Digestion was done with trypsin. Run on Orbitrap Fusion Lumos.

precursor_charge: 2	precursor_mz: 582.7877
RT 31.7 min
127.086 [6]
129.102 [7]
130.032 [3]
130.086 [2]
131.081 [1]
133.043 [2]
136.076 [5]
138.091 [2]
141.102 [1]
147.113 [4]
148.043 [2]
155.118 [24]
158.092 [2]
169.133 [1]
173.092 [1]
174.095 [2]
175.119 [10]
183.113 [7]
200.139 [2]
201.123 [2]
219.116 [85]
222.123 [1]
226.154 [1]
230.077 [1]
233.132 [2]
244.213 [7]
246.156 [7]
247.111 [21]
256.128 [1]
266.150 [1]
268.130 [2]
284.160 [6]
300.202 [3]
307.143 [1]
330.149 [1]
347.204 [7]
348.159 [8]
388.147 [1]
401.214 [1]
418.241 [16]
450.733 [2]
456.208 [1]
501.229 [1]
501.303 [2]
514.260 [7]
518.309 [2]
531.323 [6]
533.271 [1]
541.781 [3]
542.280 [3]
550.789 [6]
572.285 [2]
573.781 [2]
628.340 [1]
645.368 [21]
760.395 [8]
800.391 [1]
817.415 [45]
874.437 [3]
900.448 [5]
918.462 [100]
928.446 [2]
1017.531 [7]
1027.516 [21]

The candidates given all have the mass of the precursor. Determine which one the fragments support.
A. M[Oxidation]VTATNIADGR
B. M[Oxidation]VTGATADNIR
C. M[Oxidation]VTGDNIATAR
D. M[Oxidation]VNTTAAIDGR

(C)
b and y ions that find a matching peak: 7 for A, 7 for B, 12 for C and 5 for D.

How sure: 0.99
Matched peaks:
mz,ion
175.119,y1+
246.156,y2+
347.204,y3+
418.241,y4+
531.323,y5+
645.368,y6+
760.395,y7+
817.415,y8+
918.462,y9+
1017.531,y10+
247.111,b2+
348.159,b3+
158.092,y1-NH3+
401.214,y4-NH3+
628.340,y6-NH3+
800.391,y8-NH3+
900.448,y9-H2O+
450.733,y9-H2O++
183.113,b2-CH4SO+
284.160,b3-CH4SO+
330.149,b3-H2O+
456.208,b5-CH4SO+
219.116,a2+
550.789,precursor-CH4SO++
573.781,precursor-H2O++
173.092,internal AT
201.123,internal VT
230.077,internal DN
388.147,internal TGDN